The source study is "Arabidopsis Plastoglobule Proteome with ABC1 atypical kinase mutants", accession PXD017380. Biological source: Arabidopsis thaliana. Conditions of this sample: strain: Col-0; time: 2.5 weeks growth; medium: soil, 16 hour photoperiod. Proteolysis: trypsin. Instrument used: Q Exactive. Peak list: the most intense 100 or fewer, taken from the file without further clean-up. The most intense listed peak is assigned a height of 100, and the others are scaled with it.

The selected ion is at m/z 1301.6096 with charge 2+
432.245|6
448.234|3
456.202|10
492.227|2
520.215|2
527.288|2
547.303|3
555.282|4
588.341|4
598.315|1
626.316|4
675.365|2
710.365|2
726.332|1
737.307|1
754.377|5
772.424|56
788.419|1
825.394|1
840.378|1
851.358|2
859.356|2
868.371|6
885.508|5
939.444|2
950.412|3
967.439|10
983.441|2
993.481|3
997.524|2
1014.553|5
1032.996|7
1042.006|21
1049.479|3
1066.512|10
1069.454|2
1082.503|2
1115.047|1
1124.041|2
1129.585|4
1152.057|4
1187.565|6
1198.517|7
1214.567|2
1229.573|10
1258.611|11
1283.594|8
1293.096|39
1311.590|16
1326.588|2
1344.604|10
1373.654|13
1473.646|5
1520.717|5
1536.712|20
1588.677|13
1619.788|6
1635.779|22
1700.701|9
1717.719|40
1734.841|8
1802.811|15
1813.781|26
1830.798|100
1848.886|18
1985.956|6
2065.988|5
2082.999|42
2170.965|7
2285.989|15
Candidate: no peptide assigned